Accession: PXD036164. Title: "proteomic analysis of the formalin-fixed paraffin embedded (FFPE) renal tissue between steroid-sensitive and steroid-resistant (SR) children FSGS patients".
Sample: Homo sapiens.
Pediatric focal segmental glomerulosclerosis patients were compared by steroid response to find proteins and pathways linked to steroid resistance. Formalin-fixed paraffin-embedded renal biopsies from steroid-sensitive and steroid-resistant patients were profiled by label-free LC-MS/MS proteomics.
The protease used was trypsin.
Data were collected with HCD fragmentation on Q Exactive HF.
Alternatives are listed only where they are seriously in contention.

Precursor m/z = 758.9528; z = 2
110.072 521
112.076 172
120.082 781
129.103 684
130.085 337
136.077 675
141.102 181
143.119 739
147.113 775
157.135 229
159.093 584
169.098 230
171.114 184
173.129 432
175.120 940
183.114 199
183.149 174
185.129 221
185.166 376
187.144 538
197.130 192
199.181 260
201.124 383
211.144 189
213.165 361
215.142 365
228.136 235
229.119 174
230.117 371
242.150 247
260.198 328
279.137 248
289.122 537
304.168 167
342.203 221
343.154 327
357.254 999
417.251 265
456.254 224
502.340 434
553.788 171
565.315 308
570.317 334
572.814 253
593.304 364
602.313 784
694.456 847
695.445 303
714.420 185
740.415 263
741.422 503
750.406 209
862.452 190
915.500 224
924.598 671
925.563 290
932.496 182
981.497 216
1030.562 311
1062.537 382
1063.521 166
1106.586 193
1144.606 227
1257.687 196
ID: [Carbamidomethyl]-IGDLHPQIVNLLK
How sure: toss-up
Competing matches: IGDLH[Carbamidomethyl]PQIVNLLK [long shot]
Localization is not certain.
Peak assignments under the best match:
110.072	imm H
129.103	y1-H2O+
130.085	y1-NH3+
143.119	a1+
147.113	y1+
171.114	b1+
228.136	b2+
260.198	y2+
343.154	b3+
456.254	b4+
565.315	a5+
572.814	b10++
593.304	b5+
924.598	y8+
1030.562	b9+
1144.606	b10+
1257.687	b11+